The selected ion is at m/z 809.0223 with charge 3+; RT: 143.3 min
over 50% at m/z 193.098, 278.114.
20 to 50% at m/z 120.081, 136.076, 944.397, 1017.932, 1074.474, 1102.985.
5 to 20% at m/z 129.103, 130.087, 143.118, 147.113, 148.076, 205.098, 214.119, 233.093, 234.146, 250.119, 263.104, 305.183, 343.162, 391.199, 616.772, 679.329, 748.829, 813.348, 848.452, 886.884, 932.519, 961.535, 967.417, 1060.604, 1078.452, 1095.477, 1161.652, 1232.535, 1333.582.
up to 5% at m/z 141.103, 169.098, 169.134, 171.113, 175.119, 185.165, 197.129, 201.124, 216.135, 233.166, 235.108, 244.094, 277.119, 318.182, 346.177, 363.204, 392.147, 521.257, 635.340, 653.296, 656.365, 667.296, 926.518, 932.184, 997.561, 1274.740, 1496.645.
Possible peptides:
- (cam)-YGLFDFEYTHQC(cam)QGTSEASK: moderate, 80%
Annotation:
m/z 147.113: y1
m/z 234.146: y2
m/z 305.183: y3
m/z 521.257: y5
m/z 679.329: y7
m/z 967.417: y9
m/z 1095.477: y10
m/z 1232.535: y11
m/z 616.772: y11^2
m/z 1333.582: y12
m/z 667.296: y12^2
m/z 1496.645: y13
m/z 748.829: y13^2
m/z 813.348: y14^2
m/z 886.884: y15^2
m/z 944.397: y16^2
m/z 1017.932: y17^2
m/z 1074.474: y18^2
m/z 1102.985: y19^2
m/z 278.114: b2
m/z 391.199: b3
m/z 653.296: b5
m/z 129.103: y1-H2O
m/z 130.087: y1-NH3
m/z 216.135: y2-H2O
m/z 1078.452: y10-NH3
m/z 193.098: a1
m/z 250.119: a2
m/z 363.204: a3
m/z 143.118: internal GL-CO
m/z 171.113: internal GL
m/z 235.108: internal FD-CO
m/z 263.104: internal FD
m/z 277.119: internal FE
m/z 318.182: internal GLF
m/z 392.147: internal DFE
m/z 120.081: imm(F)
m/z 136.076: imm(Y)

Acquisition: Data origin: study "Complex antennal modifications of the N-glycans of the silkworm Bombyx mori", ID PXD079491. Derived from Bombyx mori. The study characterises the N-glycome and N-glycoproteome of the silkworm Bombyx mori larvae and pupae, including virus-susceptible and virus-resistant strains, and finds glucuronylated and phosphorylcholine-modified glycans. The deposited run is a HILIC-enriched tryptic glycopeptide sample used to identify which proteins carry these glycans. Experimental condition: extract: HILIC glycopeptide enrichment, trypsin in-solution digest. Digested with trypsin. For these measurements the instrument was Q Exactive HF and fragmentation was done by HCD.